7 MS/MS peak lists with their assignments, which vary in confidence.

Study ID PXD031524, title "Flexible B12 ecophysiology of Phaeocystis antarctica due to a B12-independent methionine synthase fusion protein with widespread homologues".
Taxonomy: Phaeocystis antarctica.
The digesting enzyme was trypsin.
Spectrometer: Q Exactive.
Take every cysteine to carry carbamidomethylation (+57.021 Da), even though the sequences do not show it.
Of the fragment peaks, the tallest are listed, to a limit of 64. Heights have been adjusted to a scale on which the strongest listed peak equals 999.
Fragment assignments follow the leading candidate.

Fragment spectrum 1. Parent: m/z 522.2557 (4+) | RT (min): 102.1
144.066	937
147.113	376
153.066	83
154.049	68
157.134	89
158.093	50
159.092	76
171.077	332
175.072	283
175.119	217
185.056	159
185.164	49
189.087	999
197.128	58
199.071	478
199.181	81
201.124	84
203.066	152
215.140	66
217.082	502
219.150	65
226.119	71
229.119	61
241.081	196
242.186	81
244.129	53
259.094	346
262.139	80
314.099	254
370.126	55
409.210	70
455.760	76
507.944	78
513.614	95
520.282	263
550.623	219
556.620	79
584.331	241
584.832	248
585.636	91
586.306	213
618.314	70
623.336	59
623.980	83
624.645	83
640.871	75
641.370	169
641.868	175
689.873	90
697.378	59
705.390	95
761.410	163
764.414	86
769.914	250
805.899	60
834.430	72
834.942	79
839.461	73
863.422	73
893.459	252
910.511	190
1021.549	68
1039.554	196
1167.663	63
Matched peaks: y1 (147.113), y2 (262.139), y3 (409.210), y7 (910.511), y7++ (455.760), y8 (1039.554), y8++ (520.282), y9 (1167.663), y9++ (584.331), y10++ (640.871), y11++ (705.390), y12++ (769.914), y12+++ (513.614), y13++ (834.430), y13+++ (556.620), y14+++ (585.636), y15+++ (623.980), b2 (217.082), y2-H2O (244.129), y8-H2O (1021.549), y12-NH3++ (761.410), b2-H2O (199.071), b3-H2O (314.099), a2 (189.087), internal DS-CO (175.072), internal DS-H2O (185.056), internal DS (203.066), internal EE-H2O (241.081), internal LK (242.186), internal EE (259.094), y9++ isotope (584.832)
Leading candidate: DTDSEEELKEAFR(+28.03)VFDK
Estimated confidence: very likely

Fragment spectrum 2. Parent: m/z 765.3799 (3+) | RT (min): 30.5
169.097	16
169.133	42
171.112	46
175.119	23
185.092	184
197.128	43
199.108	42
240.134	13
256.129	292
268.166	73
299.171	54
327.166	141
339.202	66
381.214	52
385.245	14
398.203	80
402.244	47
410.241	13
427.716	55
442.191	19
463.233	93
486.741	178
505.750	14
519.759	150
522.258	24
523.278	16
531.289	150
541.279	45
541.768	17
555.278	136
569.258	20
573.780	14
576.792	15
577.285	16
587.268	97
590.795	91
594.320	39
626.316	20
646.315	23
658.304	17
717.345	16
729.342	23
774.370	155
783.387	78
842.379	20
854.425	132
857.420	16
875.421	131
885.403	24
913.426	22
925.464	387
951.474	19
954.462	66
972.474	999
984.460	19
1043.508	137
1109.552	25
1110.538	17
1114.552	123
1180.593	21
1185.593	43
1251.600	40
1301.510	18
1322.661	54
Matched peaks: y1 (175.119), y3 (402.244), y4 (531.289), y5 (646.315), y6 (717.345), y7 (774.370), y8 (875.421), y9 (972.474), y9++ (486.741), y10 (1043.508), y10++ (522.258), y11 (1114.552), y12 (1185.593), y20++ (954.462), b5 (587.268), b7 (783.387), b8 (854.425), b8++ (427.716), b9 (925.464), b9++ (463.233), b10++ (519.759), b11 (1109.552), b11++ (555.278), b12 (1180.593), b12++ (590.795), b13++ (626.316), b14 (1322.661), y8-H2O (857.420), b2-H2O (240.134), b3-H2O++ (185.092), b5-H2O (569.258), internal AP (169.097), internal PV-CO (169.133), internal VA (171.112), internal PV (197.128), internal PT (199.108), internal AAP(+15.99) (256.129), internal APV (268.166), internal AAP(+15.99)A (327.166), internal APVA (339.202), internal P(+15.99)AAAA (398.203), internal PTGAD (442.191)
Leading candidate: KEEEAPVAAP(+15.99)AAAAPTGADEQVR
Estimated confidence: very likely

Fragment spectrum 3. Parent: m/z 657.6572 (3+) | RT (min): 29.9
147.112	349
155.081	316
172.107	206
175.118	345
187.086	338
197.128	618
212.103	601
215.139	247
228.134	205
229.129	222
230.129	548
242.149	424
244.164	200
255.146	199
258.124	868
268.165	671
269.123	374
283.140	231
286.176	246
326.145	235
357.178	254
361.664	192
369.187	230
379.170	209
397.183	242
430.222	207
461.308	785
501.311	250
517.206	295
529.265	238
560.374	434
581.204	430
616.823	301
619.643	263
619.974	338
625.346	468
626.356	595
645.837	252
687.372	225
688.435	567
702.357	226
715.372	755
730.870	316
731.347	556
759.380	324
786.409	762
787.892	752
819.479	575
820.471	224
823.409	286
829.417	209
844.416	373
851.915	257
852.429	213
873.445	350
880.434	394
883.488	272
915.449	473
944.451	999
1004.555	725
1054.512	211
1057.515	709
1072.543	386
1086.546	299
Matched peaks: y1 (147.112), y4 (461.308), y5 (560.374), y6 (688.435), y7 (819.479), y9 (1004.555), y11++ (616.823), y14++ (702.357), y15++ (730.870), y16++ (759.380), y17++ (787.892), y18++ (823.409), y19++ (851.915), y20++ (880.434), y21+++ (619.643), b3 (212.103), b4 (269.123), b5 (326.145), b6 (397.183), b6-H2O (379.170), a6 (369.187), internal PGGA (283.140), y21+++ isotope (619.974)
Leading candidate: GGPGGAGGGGGGPMGQMQVGK(+42.05)SK
Estimated confidence: very likely

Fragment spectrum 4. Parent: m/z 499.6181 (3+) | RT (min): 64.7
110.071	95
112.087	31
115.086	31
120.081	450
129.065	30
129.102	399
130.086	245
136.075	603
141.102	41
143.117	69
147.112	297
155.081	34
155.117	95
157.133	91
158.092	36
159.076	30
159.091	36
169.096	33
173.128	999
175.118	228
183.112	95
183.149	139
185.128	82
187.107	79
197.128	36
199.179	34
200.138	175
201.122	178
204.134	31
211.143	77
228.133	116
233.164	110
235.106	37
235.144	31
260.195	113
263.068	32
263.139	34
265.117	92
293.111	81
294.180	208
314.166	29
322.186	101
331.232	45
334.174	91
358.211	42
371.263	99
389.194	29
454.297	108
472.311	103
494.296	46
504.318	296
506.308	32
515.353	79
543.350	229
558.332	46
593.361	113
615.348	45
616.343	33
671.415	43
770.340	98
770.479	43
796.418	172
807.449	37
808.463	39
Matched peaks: y1 (147.112), y2 (260.195), y3 (331.232), y4 (494.296), y5 (593.361), y7 (807.449), b3 (371.263), b4 (472.311), b5 (543.350), y1-H2O (129.102), y1-NH3 (130.086), b4-H2O (454.297), a5 (515.353), internal VYA (334.174), immonium Y (136.075)
Leading candidate: K(+42.05)TVTAM(+15.99)DVVYALK
Estimated confidence: likely

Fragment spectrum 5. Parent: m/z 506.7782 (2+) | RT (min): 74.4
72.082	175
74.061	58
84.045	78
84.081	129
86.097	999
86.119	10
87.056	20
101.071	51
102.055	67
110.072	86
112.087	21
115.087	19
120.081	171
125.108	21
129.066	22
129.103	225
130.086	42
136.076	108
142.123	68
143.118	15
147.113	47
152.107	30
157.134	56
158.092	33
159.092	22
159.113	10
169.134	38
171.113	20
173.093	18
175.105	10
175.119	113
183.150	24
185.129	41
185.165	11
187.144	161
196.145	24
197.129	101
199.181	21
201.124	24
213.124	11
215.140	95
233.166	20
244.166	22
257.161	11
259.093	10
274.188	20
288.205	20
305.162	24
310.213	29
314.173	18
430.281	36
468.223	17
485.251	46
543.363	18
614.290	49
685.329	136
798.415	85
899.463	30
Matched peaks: y1 (175.119), y3 (485.251), y4 (614.290), y5 (685.329), y6 (798.415), y7 (899.463), b2 (215.140), y1-NH3 (158.092), y2-NH3 (305.162), y3-NH3 (468.223), b2-H2O (197.129), b3-H2O (310.213), a2 (187.144), internal IA-CO (157.134), internal IA (185.129), internal IAE (314.173), immonium T (74.061), immonium E-H2O (84.045), immonium L/I (86.097), immonium E (102.055), immonium R-NH3 (112.087), immonium F (120.081), immonium Y (136.076)
Leading candidate: LTIAEYFR
Estimated confidence: near certain

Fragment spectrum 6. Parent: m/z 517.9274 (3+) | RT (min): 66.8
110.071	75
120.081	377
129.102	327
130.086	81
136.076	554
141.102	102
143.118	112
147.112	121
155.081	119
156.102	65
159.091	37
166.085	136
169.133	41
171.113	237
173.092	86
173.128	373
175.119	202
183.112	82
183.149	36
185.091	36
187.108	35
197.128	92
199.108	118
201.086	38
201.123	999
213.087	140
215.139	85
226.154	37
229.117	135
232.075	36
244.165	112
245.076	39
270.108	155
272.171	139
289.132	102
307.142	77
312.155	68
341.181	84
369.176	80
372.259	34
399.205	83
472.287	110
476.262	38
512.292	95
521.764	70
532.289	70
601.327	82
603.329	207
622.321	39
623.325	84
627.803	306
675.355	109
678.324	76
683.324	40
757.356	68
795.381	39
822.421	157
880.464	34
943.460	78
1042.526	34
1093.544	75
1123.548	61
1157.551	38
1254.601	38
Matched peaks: y1 (147.112), y2 (307.142), y6 (757.356), y8 (943.460), y9 (1042.526), y9++ (521.764), y10 (1157.551), y11 (1254.601), y11++ (627.803), y12++ (678.324), b2 (197.128), y1-H2O (129.102), y1-NH3 (130.086), y2-H2O (289.132), a2 (169.133)
Leading candidate: VPTPDVSVVDLTCK and a sodium ion in place of a proton (+21.982 Da), position not fixed by the fragments
Estimated confidence: toss-up

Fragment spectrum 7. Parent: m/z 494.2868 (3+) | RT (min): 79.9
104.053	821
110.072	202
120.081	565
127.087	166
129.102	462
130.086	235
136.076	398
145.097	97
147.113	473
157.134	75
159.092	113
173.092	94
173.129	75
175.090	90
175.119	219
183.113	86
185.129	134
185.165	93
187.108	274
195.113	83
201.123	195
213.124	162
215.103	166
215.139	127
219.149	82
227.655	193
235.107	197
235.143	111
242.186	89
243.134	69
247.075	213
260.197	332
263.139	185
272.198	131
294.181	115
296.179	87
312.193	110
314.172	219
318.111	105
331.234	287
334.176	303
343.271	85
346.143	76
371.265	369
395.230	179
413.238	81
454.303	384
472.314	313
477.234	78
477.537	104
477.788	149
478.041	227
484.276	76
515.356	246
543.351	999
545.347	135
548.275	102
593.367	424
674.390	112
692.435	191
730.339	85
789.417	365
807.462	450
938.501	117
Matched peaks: y1 (147.113), y2 (260.197), y3 (331.234), y5 (593.367), y6 (692.435), y7 (807.462), y8 (938.501), b2 (272.198), b3 (371.265), b4 (472.314), b5 (543.351), b6 (674.390), b7 (789.417), y1-H2O (129.102), y1-NH3 (130.086), y2-H2O (242.186), y7-H2O++ (395.230), b4-H2O (454.303), b4-H2O++ (227.655), a3 (343.271), a5 (515.356), internal TA-CO (145.097), internal AL-CO (157.134), internal TA (173.092), internal TV-CO (173.129), internal TV-H2O (183.113), internal AL (185.129), internal DV-CO (187.108), internal TV (201.123), internal DV (215.103), internal YA (235.107), internal VY-CO (235.143), internal MD (247.075), internal VY (263.139), internal DVV (314.172), internal AMD (318.111), internal VYA (334.176), internal MDV (346.143), internal DVVY (477.234), immonium M (104.053), immonium Y (136.076)
Leading candidate: K(+42.05)TVTAMDVVYALK
Estimated confidence: very likely